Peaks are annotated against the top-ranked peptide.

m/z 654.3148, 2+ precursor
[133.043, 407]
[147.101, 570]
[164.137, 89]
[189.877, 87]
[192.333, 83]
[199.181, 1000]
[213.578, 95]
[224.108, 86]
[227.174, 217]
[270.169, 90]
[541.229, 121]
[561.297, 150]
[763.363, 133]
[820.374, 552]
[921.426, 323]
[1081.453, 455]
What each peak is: 133.043: imm(C(cam)), 199.181: a2+, 227.174: b2+, 541.229: y10++, 561.297: y5+, 763.363: y7+, 820.374: y8+, 921.426: y9+, 1081.453: y10+
Assignment: LIC(cam)TGSDDASLR, probability 90%
Molecular formula: C52H90N16O21S
Precursor error: -2.8 ppm
Bond coverage: 5 of 11
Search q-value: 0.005

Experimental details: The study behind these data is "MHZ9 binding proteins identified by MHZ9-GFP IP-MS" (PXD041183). In terms of species, the sample is from Oryza sativa. Recorded for this sample: material: etiolated seedlings; treatment: ethylene; dose: 10 μL/L; time: 8 h ethylene, 2-day-old seedlings; extract: GFP-Trap immunoprecipitation. Digestion was done with trypsin. Spectrometer: Q Exactive.